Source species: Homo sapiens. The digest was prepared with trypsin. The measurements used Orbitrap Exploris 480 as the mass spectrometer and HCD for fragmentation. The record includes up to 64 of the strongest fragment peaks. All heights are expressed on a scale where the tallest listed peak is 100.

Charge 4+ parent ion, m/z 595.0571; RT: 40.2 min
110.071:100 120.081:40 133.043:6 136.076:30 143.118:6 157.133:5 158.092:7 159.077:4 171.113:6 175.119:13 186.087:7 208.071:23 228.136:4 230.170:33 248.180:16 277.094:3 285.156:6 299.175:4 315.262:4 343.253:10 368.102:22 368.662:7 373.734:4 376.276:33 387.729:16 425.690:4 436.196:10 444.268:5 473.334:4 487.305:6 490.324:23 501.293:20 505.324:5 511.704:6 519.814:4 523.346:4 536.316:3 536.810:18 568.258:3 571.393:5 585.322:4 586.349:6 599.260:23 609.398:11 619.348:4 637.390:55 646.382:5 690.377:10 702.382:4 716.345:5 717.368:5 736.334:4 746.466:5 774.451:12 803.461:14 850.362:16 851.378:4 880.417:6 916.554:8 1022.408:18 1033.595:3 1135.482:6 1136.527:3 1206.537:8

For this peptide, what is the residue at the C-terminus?
Arginine (R)

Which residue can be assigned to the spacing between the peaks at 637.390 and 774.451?
The match is histidine (H): gap 137.061, residue mass 137.059.

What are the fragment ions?
ion	m/z
y1 +R	175.119
y3 +TC(cam)	436.196
y4 +Y	599.260
y5 2+ +H	368.662
y7 +GG	850.362
y7 2+	425.690
y9 +GD	1022.408
y9 2+	511.704
y10 +L	1135.482
y10 2+	568.258
y11 +A	1206.537
b1 +(tmt)-I	343.253
b2 +F	490.324
b3 +F	637.390
b4 +H	774.451
b4 2+	387.729
b5 2+ +L	444.268
b6 2+ +N	501.293
b7 2+ +A	536.810
b8 2+ +V	586.349
y1-NH3	158.092
a1	315.262
a3	609.398
internal AV-CO	143.118
internal AV	171.113
internal NA	186.087
internal LN	228.136
internal NAV	285.156
imm H	110.071
imm F	120.081
imm C(cam)	133.043
imm Y	136.076
cleaved tag	230.170

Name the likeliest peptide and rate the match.
(tmt)-IFFHLNAVALGDGGHYTC(cam)R
Estimated confidence: high
Competing matches: none